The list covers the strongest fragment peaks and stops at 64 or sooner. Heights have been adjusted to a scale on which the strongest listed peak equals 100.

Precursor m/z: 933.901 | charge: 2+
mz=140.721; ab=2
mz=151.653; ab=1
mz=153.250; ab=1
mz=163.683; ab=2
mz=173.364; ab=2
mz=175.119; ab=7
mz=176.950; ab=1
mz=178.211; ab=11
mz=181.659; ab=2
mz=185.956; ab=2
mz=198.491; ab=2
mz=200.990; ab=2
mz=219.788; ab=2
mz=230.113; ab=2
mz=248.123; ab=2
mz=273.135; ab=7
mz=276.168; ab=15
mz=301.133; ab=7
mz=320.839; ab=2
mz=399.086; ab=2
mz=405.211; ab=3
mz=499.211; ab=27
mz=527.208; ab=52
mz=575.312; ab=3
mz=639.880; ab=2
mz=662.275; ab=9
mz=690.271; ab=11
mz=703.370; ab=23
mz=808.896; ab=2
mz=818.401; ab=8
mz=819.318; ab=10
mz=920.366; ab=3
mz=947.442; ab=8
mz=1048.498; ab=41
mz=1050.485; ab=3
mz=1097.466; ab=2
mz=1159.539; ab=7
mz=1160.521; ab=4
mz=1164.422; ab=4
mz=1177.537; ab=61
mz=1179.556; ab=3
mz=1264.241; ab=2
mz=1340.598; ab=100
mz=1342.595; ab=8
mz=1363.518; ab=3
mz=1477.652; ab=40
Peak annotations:
175.119	y1
276.168	y2
405.211	y3
575.312	y5
703.370	y6
818.401	y7
947.442	y8
1048.498	y9
1177.537	y10
1340.598	y11
1477.652	y12
527.208	b4
690.271	b5
819.318	b6
920.366	b7
1164.422	b9
1363.518	b11
1159.539	y10-H2O
1160.521	y10-NH3
662.275	y11-NH3++
499.211	a4
Candidate sequences:
* C[+39.9949]FVHYETEDQAVETR - 70%
* another sequence or form - 30%
Measured neutral mass: 1865.787 Da

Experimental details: Species in the dataset: Spodoptera frugiperda and Trichoplusia ni. Experimental condition: strain: High Five; material: cells; extract: tryptic peptides, high pH reversed-phase prefractionated; method: MaxQuant Andromeda peak list, HCD FTMS. The peptides result from digestion with trypsin. The software merged each recognised isotope cluster into one peak at charge 1.